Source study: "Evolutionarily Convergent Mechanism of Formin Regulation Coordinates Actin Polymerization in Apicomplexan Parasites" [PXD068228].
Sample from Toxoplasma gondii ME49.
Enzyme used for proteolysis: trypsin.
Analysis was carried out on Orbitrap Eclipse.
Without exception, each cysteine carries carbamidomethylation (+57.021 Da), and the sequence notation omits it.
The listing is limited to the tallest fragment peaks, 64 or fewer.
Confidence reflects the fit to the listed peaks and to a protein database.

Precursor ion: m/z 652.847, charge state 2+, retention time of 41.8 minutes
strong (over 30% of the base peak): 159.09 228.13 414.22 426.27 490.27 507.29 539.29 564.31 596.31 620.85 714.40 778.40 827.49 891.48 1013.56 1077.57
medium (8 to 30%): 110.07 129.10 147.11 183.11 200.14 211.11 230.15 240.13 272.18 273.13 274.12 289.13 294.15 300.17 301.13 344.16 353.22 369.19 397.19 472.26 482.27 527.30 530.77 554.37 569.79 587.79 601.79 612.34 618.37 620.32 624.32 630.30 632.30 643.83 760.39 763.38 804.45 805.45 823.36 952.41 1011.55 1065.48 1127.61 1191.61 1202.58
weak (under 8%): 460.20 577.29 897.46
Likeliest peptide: INWLCKPVM[Oxidation]K
Reliability: 0.99
Formula: C59H97N15O14S2
Calculated monoisotopic mass: 1303.6781 Da
Backbone bonds with an ion: 8 of 9
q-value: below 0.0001
Source protein: Ribosomal protein L15 (RPL15, A0A125YX57)
Protein positions: 149-158
Precursor neutral mass: 1303.679 Da
Order taken from the database: P7-V8
Marked peaks: y1-H2O 129.10; y1 147.11; immonium W 159.09; a2 200.14; b2-NH3 211.11; b2 228.13; y2-CH4SO 230.15; internal WL-CO 272.18; internal NW-CO 273.13; internal LC 274.12; internal CK 289.13; y2 294.15; internal WL 300.17; internal NW 301.13; internal PVM[Oxidation] 344.16; b3-NH3 397.19; b3 414.22; y4-CH4SO 426.27; internal WLC 460.20; y4-H2O 472.26; y4 490.27; y8-CH4SO++ 507.29; b4 527.30; y8-NH3++ 530.77; y8++ 539.29; y5-CH4SO 554.37; y9-CH4SO++ 564.31; y9-NH3++ 587.79; y9++ 596.31; y5 618.37; precursor-CH4SO++ 620.85; y6-CH4SO 714.40; y6 778.40; y7-CH4SO 827.49; y7 891.48; b8 1011.55; y8-CH4SO 1013.56; y8 1077.57; y9-CH4SO 1127.61; y9 1191.61